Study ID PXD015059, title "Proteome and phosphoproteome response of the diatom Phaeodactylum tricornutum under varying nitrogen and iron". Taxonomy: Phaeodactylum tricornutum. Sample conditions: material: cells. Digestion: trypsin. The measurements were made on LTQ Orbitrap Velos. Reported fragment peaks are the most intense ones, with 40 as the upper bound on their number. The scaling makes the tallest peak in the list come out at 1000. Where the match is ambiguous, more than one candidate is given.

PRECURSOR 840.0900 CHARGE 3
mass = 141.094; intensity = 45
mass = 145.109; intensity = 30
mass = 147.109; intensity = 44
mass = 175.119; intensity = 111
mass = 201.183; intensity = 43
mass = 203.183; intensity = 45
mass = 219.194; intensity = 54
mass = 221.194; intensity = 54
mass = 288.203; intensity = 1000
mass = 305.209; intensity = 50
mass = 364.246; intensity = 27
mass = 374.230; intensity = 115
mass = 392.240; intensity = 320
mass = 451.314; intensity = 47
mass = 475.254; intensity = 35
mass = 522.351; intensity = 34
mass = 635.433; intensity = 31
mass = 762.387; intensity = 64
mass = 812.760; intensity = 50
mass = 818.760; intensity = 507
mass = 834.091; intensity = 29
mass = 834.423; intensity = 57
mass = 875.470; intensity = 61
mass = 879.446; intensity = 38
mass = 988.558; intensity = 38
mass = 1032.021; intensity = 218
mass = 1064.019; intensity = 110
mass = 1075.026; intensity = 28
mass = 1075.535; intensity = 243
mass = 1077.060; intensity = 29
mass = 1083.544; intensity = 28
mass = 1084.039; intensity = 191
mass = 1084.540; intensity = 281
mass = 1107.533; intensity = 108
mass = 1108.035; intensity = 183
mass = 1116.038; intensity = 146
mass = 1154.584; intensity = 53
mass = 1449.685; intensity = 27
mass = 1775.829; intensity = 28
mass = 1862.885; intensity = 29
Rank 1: [iTRAQ8plex]-SPSGEIIFGGETM[Oxidation]RFWDLR, good
Error: -5.8 ppm; Bond coverage: 6 of 18; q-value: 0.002; Taxon: Phaeodactylum tricornutum; Measured neutral mass: 2517.248 Da
Identified fragments: {"y1": 175.119, "y2": 288.203, "y18²⁺": 1064.019, "b1": 392.240, "b5": 762.387, "b6": 875.470, "b7": 988.558, "b17²⁺": 1116.038, "y18-CH4SO²⁺": 1032.021, "b17-NH3²⁺": 1107.533, "a1": 364.246, "parent-CH4SO³⁺": 818.760, "parent-H2O³⁺": 834.091, "parent-NH3³⁺": 834.423, "whole tag": 305.209, "b17-NH3²⁺ isotope": 1108.035}